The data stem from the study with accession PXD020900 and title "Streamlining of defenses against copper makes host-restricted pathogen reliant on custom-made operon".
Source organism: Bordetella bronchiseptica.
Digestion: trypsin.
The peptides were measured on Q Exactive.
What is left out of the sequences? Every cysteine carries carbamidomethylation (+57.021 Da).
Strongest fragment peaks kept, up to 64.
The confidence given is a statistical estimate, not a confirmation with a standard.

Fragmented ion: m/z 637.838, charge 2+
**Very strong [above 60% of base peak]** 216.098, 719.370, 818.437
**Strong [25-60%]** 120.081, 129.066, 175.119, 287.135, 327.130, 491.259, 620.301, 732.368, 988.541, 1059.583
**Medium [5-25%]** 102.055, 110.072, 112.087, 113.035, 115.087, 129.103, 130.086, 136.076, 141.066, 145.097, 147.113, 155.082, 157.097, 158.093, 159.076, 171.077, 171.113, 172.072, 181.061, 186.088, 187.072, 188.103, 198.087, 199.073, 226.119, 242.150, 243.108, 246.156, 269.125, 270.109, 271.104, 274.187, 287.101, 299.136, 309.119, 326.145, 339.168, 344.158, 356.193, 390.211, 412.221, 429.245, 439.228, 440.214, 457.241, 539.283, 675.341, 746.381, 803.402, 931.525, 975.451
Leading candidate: TNAGLVVETGSAR (0.98)
Modified residues: none; Elemental formula: C52H91N17O20; Explained intensity: 73%; From protein: Class II glutamine amidotransferase (L490_4662, A0ABR4RL81); Taxon: Bordetella bronchiseptica; Neutral mass: 1273.661 Da; Order taken from the database: T1-N2, G10-S11
Fragment matches:
102.055  imm(E)
112.087  imm(R-NH3)
129.066  int AG
141.066  int TG-H2O
158.093  y1-NH3
159.076  int TG
171.113  int GL
175.119  y1
186.088  int NA
188.103  a2
198.087  b2-H2O
199.073  b2-NH3
216.098  b2
242.150  int AGL
243.108  int NAG
246.156  y2
269.125  b3-H2O
270.109  b3-NH3
287.135  b3
326.145  b4-H2O
327.130  b4-NH3
344.158  b4
356.193  int NAGL
390.211  y4
429.245  a5
439.228  b5-H2O
440.214  b5-NH3
457.241  b5
491.259  y5
539.283  b6-NH3
620.301  y6
719.370  y7
818.437  y8
931.525  y9
988.541  y10
1059.583  y11